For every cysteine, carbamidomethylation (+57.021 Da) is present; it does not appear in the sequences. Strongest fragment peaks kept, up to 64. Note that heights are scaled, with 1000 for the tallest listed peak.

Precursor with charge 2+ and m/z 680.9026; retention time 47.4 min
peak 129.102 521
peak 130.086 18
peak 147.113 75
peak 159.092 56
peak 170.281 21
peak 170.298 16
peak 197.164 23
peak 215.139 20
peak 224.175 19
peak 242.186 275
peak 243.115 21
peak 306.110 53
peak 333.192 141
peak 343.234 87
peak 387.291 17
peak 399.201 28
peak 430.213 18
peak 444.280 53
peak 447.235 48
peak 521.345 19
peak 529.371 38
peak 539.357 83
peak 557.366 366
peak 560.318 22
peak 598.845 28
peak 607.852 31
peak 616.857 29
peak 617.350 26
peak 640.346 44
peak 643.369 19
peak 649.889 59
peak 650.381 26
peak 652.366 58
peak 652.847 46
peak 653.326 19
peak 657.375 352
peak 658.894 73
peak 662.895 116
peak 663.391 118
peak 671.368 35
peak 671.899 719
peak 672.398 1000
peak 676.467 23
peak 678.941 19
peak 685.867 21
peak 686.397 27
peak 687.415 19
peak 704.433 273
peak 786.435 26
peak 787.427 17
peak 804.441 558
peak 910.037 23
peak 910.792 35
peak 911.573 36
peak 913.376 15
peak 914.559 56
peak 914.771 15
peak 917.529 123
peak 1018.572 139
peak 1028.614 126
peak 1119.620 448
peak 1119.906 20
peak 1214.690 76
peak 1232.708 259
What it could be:
1. KLTTIFPLNWK (confidence 0.99)
Chemical formula: C67H105N15O15; Calculated monoisotopic mass: 1359.7915 Da; Precursor error: -0.6 ppm; Share of listed intensity explained: 84%; Bond coverage: 10 of 10; Residues whose order the peaks leave open: none
Fragment ions: 129.102 y1-H2O; 130.086 y1-NH3; 147.113 y1; 159.092 immonium W; 215.139 internal-LT; 224.175 b2-H2O; 242.186 b2; 333.192 y2; 343.234 b3; 430.213 y3-NH3; 444.280 b4; 447.235 y3; 529.371 a5; 539.357 b5-H2O; 557.366 b5; 560.318 y4; 598.845 b10-H2O(2+); 607.852 b10(2+); 616.857 y10(2+); 640.346 y5-NH3; 657.375 y5; 671.899 prec-H2O(2+); 672.398 prec-NH3(2+); 687.415 b6-NH3; 704.433 b6; 804.441 y6; 917.529 y7; 1018.572 y8; 1028.614 b9; 1119.620 y9; 1214.690 b10; 1232.708 y10

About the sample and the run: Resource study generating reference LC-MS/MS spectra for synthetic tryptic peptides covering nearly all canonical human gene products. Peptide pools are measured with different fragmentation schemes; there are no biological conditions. The sample: run type: standard. The method of fragmentation was HCD. The peptides are synthetic standards.